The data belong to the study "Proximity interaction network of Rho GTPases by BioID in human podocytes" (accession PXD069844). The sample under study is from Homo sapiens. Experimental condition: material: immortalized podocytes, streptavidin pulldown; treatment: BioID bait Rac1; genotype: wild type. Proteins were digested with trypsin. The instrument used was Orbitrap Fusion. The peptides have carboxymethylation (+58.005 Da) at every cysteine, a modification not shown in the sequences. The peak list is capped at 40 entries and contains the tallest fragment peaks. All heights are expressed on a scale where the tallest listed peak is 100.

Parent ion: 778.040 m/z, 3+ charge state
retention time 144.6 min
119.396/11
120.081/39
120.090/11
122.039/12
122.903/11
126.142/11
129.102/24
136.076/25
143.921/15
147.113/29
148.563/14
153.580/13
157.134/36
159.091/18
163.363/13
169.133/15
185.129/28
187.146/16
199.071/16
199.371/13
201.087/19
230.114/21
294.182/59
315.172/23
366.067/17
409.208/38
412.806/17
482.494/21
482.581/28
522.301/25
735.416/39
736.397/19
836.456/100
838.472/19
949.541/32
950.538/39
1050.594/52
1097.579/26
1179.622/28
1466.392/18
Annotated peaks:
- 147.113: y1 +K
- 294.182: y2 +F
- 409.208: y3 +D
- 522.301: y4 +L
- 735.416: y6 +NV
- 836.456: y7 +T
- 949.541: y8 +L
- 1050.594: y9 +T
- 1179.622: y10 +E
- 185.129: b2 +AL
- 129.102: y1-H2O
- 157.134: a2
- 201.087: internal EA
- 230.114: internal TQ
- 120.081: imm(F)
- 136.076: imm(Y)
Peptide matches: {"ALTQACGYSEAETLTNVLDFK": "very strong, 99%"}
Modifications: only the fixed ones
Bond coverage: 10 of 20
Protein: Disco-interacting protein 2 homolog A (DIP2A, Q14689)
Residues: 538-558
Protein's organism: Homo sapiens
Order not shown by the fragments: A1-L2, T3-A11, N16-V17